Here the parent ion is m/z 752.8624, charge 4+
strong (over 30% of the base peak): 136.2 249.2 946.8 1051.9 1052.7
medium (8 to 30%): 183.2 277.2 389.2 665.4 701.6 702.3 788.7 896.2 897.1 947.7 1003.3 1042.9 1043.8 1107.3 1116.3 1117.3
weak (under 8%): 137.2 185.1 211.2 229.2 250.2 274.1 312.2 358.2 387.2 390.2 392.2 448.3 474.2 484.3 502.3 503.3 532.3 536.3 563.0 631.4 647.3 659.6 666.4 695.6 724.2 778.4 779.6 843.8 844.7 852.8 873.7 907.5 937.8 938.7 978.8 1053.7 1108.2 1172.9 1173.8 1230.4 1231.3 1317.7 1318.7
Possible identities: {"YIDSADLEPITSQEEPVRYHEAW[+3.9949]QK": "85%", "something else": "15%"}
Modified residues: oxidation to kynurenine on W23; Error: +0.2 ppm; Intensity explained: 58%; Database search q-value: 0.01; Species: Homo sapiens; Observed mass: 3007.420 Da; Order taken from the database: Y1-I2, S4-A5, D6-L7, P16-E21, A22-K25
Fragment ions:
imm(Y): 136.2
a2+: 249.2
b2+: 277.2
b3+: 392.2
y3-NH3+: 448.3
b5-H2O+: 532.3
y4+: 536.3
y10++: 659.6
y5+ or b6+: 665.4
y17+++: 701.6
b7+: 778.4
y12++: 788.7
y13++: 852.8
y14++: 896.2
b8+: 907.5
y15++: 946.8
y16++: 1003.3
y17-H2O++ or y17-NH3++: 1042.9
y17++: 1051.9
y18-H2O++: 1107.3
y18++: 1116.3
y20++: 1230.4
y10+: 1317.7
y10+ 13C: 1318.7

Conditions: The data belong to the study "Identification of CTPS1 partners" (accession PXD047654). Sample: Homo sapiens. Experimental condition: strain: HEK293T; material: cells; extract: GFP-Trap immunoprecipitate, on-bead tryptic digest. For digestion, trypsin was used. Mass spectrometer: Orbitrap Fusion. Fragmentation method: HCD. Fragment m/z values are accurate only to about 0.5.